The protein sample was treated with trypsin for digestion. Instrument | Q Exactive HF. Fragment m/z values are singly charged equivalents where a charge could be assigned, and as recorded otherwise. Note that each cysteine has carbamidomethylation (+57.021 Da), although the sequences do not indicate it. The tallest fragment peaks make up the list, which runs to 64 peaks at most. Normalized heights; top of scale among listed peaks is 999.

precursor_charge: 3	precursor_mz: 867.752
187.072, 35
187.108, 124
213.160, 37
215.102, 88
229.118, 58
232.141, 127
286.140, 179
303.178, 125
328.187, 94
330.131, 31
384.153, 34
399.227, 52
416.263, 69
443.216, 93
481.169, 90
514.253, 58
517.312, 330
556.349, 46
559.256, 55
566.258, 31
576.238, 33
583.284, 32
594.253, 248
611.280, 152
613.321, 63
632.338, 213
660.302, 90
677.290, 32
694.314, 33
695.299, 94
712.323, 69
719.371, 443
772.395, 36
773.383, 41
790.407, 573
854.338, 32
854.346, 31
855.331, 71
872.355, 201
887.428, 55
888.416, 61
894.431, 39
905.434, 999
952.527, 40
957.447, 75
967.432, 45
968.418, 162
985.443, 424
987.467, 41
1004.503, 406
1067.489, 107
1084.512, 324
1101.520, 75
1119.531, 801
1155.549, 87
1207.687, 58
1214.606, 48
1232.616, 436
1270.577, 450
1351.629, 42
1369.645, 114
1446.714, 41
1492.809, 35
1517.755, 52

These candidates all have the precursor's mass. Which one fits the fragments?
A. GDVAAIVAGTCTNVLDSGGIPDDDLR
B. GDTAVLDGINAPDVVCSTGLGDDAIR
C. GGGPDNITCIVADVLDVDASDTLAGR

C (GGGPDNITCIVADVLDVDASDTLAGR). b and y ions matched to peaks: 1 for A, 1 for B and 22 for C.

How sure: 99%
What each peak is: 187.072 = AD internal, 187.108 = DV-CO internal, 213.160 = IV internal, 215.102 = DV internal, 229.118 = LD internal, 232.141 = y2, 286.140 = VAD internal, 303.178 = y3, 328.187 = DVL internal, 330.131 = DVD internal, 384.153 = b5, 399.227 = IVAD internal, 416.263 = y4, 443.216 = DVLD internal, 481.169 = b6-NH3, 517.312 = y5, 583.284 = a7, 594.253 = b7-NH3, 611.280 = b7, 632.338 = y6, 694.314 = b8-H2O, 695.299 = b8-NH3, 712.323 = b8, 719.371 = y7, 772.395 = y8-H2O, 773.383 = y8-NH3, 790.407 = y8, 854.346 = b9-H2O, 855.331 = b9-NH3, 872.355 = b9, 887.428 = y9-H2O, 888.416 = y9-NH3, 905.434 = y9, 957.447 = a10, 967.432 = b10-H2O, 968.418 = b10-NH3, 985.443 = b10, 1004.503 = y10, 1067.489 = b11-NH3, 1084.512 = b11, 1101.520 = y11-H2O, 1119.531 = y11, 1155.549 = b12, 1214.606 = y12-H2O, 1232.616 = y12, 1270.577 = b13, 1351.629 = b14-H2O, 1369.645 = b14, 1446.714 = y14, 1517.755 = y15